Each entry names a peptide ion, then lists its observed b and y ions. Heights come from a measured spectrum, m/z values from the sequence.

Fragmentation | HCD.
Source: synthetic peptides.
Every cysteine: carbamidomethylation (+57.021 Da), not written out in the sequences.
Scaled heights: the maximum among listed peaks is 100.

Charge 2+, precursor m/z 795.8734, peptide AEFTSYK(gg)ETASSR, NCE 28
175.119/7% y(1)
201.087/45% b(2)
262.151/12% y(2)
348.155/26% b(3)
349.183/29% y(3)
420.220/25% y(4)
446.728/4% y(7)^2+
449.203/22% b(4)
521.268/36% y(5)
528.259/15% y(8)^2+
536.235/7% b(5)
571.775/25% y(9)^2+
622.299/49% y(10)^2+
650.310/61% y(6)
695.833/100% y(11)^2+
699.298/4% b(6)
760.355/12% y(12)^2+
892.448/78% y(7)
941.436/12% b(7)
1055.512/65% y(8)
1070.479/7% b(8)
1142.544/98% y(9)
1171.527/5% b(9)
1242.564/7% b(10)
1243.591/46% y(10)
1329.596/2% b(11)
1390.660/19% y(11)
1416.628/1% b(12)

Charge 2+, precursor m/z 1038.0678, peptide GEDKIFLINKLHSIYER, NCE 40
175.119/57% y(1)
187.071/37% b(2)
302.098/28% b(3)
304.162/15% y(2)
430.193/28% b(4)
467.225/28% y(3)
543.277/100% b(5)
580.309/24% y(4)
667.341/52% y(5)
690.346/33% b(6)
693.399/12% y(11)^2+
803.430/15% b(7)
804.400/72% y(6)
916.514/6% b(8)
917.484/54% y(7)
1045.579/40% y(8)
1159.622/90% y(9)
1272.706/82% y(10)
1385.790/58% y(11)
1532.858/93% y(12)
1645.942/21% y(13)

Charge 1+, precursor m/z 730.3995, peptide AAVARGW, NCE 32
143.081/10% b(2)
242.150/70% b(3)
262.119/21% y(2)
313.187/28% b(4)
418.220/18% y(3)
469.288/100% b(5)
489.257/9% y(4)
526.310/13% b(6)

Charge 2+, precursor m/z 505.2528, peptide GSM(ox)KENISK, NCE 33
145.061/12% b(2)
147.113/84% y(1)
234.145/100% y(2)
347.229/7% y(3)
433.226/40% y(7)^2+
461.272/19% y(4)
476.742/16% y(8)^2+
549.234/9% b(5)
590.314/46% y(5)
663.277/28% b(6)
718.409/53% y(6)
776.361/13% b(7)
863.393/11% b(8)
865.445/11% y(7)

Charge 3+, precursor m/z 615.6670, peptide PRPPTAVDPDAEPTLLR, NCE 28
175.119/5% y(1)
254.161/19% b(2)
288.203/4% y(2)
300.197/25% y(5)^2+
310.679/8% b(6)^2+
360.214/5% b(7)^2+
401.287/3% y(3)
417.727/44% b(8)^2+
466.253/3% b(9)^2+
502.335/7% y(4)
506.277/68% y(9)^2+
523.767/18% b(10)^2+
549.314/5% b(5)
559.285/14% b(11)^2+
563.791/8% y(10)^2+
599.388/100% y(5)
620.352/32% b(6)
623.807/12% b(12)^2+
719.420/28% b(7)
728.430/19% y(6)
796.420/6% y(15)^2+
799.467/29% y(7)
834.447/87% b(8)
914.494/19% y(8)
1011.547/44% y(9)
1046.526/7% b(10)
1117.564/5% b(11)
1126.574/7% y(10)
1246.606/8% b(12)

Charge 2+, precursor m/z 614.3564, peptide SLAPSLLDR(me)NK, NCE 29
201.123/28% b(2)
272.160/11% b(3)
369.213/2% b(4)
386.737/2% y(6)^2+
430.253/4% y(7)^2+
431.272/6% y(3)
478.780/100% y(8)^2+
514.298/44% y(9)^2+
546.299/5% y(4)
659.383/11% y(5)
772.468/6% y(6)
859.500/9% y(7)
956.552/49% y(8)
1027.589/9% y(9)